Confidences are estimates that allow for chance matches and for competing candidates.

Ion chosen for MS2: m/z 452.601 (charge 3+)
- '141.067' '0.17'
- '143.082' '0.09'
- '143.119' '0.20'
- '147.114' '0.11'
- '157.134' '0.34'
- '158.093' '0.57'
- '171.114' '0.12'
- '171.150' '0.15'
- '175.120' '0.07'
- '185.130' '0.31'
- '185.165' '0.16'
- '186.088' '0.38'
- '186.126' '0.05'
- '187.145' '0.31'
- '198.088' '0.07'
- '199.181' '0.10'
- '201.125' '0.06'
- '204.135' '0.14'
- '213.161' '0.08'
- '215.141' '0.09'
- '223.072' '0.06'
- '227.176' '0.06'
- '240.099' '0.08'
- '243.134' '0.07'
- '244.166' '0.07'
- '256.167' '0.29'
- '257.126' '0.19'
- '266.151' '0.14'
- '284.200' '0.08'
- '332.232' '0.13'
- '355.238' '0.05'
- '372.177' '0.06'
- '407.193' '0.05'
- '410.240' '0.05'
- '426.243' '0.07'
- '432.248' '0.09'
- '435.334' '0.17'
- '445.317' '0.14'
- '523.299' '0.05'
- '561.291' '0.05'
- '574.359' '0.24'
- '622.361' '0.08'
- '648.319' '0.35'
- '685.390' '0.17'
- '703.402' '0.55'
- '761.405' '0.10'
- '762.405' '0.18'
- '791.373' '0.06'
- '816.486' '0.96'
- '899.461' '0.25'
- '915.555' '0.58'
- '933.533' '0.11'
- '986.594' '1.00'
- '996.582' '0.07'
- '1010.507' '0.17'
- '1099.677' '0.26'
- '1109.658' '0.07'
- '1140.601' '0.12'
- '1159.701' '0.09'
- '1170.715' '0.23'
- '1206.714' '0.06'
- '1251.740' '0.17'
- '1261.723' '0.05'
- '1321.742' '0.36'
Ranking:
- NAAIAVLEELK[Carbamidomethyl]K (50%)
- NAAIAVLEELKK[Carbamidomethyl] (25%)
Observed mass: 1354.781 Da
Interpreted peaks under the best match: 147.114 is y1; 332.232 is y2; 445.317 is y3; 574.359 is y4; 703.402 is y5; 816.486 is y6; 915.555 is y7; 986.594 is y8; 1099.677 is y9; 1170.715 is y10; 186.088 is b2; 257.126 is b3; 685.390 is y5-H2O; 240.099 is b3-NH3; 158.093 is a2; 143.082 is internal-AA; 143.119 is internal-AV-CO; 157.134 is internal-AI-CO; 171.114 is internal-AV; 185.130 is internal-AI; 185.165 is internal-VL-CO; 213.161 is internal-VL; 215.141 is internal-LE-CO; 243.134 is internal-LE; 256.167 is internal-AAI; 284.200 is internal-IAV; 355.238 is internal-AIAV; 372.177 is internal-LEE

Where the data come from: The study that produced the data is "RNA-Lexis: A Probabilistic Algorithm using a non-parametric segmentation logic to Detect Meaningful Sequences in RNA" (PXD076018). Taxonomy: Homo sapiens. Digestion: trypsin. The data come from Orbitrap Exploris 480. Fragment peaks have been charge-reduced to 1+ wherever their charge could be determined.